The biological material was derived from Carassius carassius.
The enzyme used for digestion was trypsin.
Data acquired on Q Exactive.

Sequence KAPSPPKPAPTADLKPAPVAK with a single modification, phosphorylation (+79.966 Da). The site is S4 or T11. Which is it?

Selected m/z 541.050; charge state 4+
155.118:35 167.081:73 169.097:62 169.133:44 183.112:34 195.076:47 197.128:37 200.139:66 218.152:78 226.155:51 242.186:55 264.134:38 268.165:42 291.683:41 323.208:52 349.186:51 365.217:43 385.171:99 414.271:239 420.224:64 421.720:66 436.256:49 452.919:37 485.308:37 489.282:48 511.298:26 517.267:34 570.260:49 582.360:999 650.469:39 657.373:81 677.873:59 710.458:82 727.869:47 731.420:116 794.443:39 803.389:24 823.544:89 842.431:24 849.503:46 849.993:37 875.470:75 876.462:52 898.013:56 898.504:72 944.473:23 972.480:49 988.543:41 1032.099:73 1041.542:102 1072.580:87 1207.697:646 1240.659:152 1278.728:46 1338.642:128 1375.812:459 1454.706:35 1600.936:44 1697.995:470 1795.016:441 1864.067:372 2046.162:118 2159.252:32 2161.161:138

The answer is S4, corresponding to KAPS(ph)PPKPAPTADLKPAPVAK. Take y12 at 1207.697, y14 at 1375.812 and y17 at 1697.995: this evidence fits S4 and not T11.

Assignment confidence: 99%
Fragment matches: 218.152 y2, 414.271 y4, 485.308 y5, 582.360 y6, 291.683 y6++, 710.458 y7, 823.544 y8, 1207.697 y12, 1278.728 y13, 1375.812 y14, 1600.936 y16, 1697.995 y17, 849.503 y17++, 200.139 b2, 1338.642 b13, 1864.067 y19-H3PO4, 183.112 b2-NH3, 517.267 b10-H2O++, 1240.659 b13-H3PO4, 169.097 internal AP, 169.133 internal PV-CO, 197.128 internal PV, 226.155 internal PK, 242.186 internal LK, 268.165 internal APV, 323.208 internal PPK, 365.217 internal PAPV, 385.171 internal PTAD, 436.256 internal PAPVA